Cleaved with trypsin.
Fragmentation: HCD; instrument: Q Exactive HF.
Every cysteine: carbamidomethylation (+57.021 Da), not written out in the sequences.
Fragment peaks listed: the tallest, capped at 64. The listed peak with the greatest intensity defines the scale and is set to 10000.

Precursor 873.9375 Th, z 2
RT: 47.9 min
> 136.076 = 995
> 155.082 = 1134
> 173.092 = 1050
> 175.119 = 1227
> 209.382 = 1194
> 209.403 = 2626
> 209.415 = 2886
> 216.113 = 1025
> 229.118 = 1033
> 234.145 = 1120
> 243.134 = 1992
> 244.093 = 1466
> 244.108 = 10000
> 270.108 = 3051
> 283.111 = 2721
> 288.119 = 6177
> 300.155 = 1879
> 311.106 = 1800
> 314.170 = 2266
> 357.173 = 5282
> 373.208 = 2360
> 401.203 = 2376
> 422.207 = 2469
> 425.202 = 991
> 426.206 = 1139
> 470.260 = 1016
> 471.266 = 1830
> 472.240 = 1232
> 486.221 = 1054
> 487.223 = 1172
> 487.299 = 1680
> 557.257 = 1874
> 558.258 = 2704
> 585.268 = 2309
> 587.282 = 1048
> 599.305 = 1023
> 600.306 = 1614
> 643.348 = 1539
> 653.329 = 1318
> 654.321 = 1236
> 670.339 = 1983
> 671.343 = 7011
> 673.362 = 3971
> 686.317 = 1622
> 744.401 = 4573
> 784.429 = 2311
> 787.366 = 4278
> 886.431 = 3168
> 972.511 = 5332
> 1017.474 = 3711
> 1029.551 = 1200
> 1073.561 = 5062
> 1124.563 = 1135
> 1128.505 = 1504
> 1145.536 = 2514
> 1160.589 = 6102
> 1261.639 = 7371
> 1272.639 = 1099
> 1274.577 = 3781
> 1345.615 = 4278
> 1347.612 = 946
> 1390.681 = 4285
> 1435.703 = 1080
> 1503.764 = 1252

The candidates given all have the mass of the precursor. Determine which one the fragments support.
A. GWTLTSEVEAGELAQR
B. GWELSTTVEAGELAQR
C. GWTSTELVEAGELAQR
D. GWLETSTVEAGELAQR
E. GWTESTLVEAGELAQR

D: GWLETSTVEAGELAQR. Compare the matched b and y ions: 7 for A, 9 for B, 7 for C, 12 for D and 7 for E.

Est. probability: 0.99
Assignments: 175.12 y(1)+ +R; 487.30 y(4)+ +LAQ; 673.36 y(6)+ +GE; 744.40 y(7)+ +A; 972.51 y(9)+ +VE; 1073.56 y(10)+ +T; 1160.59 y(11)+ +S; 1261.64 y(12)+ +T; 1390.68 y(13)+ +E; 1503.76 y(14)+ +L; 244.11 b(2)+ +GW; 587.28 b(5)+ +LET; 216.11 a(2)+; 300.16 int(VEA); 314.17 int(ELA); 401.20 int(TVEA)